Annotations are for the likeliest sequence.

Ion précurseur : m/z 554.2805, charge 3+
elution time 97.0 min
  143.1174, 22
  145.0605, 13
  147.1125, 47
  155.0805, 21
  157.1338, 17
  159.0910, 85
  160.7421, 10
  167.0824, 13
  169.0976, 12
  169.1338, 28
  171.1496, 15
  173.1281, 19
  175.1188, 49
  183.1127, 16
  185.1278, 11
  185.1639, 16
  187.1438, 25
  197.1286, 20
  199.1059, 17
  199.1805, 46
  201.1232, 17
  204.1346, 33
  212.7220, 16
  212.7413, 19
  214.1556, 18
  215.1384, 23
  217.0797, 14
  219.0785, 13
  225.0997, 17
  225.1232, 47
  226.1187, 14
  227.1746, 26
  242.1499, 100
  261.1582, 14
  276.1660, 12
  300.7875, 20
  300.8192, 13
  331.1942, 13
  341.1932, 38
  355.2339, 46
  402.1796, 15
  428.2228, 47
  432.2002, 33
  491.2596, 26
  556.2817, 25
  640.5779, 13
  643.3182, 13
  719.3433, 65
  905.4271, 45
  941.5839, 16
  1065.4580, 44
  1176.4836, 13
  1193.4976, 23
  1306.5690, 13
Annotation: y1 (147.11), W immonium (159.09), internal-LL-28 (199.18), y2 (204.13), a2 (214.16), internal-SH (225.10), b2-17 (225.12), internal-LL (227.17), b2 (242.15), y3 (341.19), b3 (355.23), internal-LQC(cam) (402.18), y4 (428.22), y5 (556.28), y6 (719.34), y7 (905.43), y8 (1065.46), y9-17 (1176.48)
Peptide: IQLLQC(cam)WYQSHGK
Estimated confidence: 99%
PTMs: carbamidomethylation on C6
Calculated monoisotopic mass: 1659.8191 Da
Intensity explained: 54%
Bond coverage: 10 of 12
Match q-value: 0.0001
Order not fixed by the main ion series: I1-Q2, L4-Q5

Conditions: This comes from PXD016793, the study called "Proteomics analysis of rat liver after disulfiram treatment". Sample origin: Rattus norvegicus. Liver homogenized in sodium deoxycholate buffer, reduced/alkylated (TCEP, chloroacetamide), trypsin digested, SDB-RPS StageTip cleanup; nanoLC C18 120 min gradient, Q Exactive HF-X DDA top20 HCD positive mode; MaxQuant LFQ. Sample details: strain: Sprague-Dawley; material: liver; treatment: none (standard diet alone); dose: 0 mg/kg body weight; medium: standard diet; time: 12 weeks. Peptides were generated by digestion with trypsin. Fragmentation method: HCD.